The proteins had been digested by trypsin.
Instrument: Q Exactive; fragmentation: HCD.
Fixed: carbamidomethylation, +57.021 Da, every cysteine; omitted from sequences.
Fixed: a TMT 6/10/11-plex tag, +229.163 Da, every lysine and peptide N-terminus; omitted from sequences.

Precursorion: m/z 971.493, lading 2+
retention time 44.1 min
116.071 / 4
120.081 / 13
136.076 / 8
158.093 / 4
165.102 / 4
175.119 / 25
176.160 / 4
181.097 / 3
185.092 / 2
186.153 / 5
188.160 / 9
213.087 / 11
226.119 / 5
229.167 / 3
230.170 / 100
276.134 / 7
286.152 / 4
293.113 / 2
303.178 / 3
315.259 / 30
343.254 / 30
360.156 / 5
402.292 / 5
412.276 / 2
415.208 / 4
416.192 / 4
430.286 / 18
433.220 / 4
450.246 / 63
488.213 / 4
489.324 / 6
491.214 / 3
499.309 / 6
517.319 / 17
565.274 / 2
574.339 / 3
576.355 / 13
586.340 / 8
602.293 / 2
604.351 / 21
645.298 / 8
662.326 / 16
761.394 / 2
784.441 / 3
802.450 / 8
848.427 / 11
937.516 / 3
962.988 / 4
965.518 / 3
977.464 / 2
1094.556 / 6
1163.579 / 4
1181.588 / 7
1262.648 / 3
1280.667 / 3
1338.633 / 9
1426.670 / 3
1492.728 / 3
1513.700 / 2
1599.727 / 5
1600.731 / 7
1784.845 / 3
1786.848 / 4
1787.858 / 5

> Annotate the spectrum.
mz,ion
175.12,y1 +R
303.18,y2 +Q
450.25,y3 +F
565.27,y4 +D
662.33,y5 +P
761.39,y6 +V
848.43,y7 +S
977.46,y8 +E
1338.63,y11 +PTY
1599.73,y14 +SSS
343.25,b1 +I
430.29,b2 +S
517.32,b3 +S
604.35,b4 +S
802.45,b6 +PT
965.52,b7 +Y
1094.56,b8 +E
1181.59,b9 +S
1280.67,b10 +V
1492.73,b12 +PD
158.09,y1-NH3
286.15,y2-NH3
433.22,y3-NH3
645.30,y5-NH3
412.28,b2-H2O
499.31,b3-H2O
586.34,b4-H2O
784.44,b6-H2O
1163.58,b9-H2O
1262.65,b10-H2O
315.26,a1
402.29,a2
489.32,a3
576.36,a4
937.52,a7
185.09,SP internal
213.09,PD internal
276.13,FQ internal
293.11,YE internal
360.16,PDF internal
488.21,PDFQ internal
491.21,PTYE internal
120.08,Imm-F
136.08,Imm-Y
230.17,intact tag
1600.73,y14 M+1

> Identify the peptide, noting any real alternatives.
ISSSPTYESVPDFQR (prob. 0.99)

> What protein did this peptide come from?
AMP deaminase 1 (Ampd1, Q3V1D3), residues 101 to 115.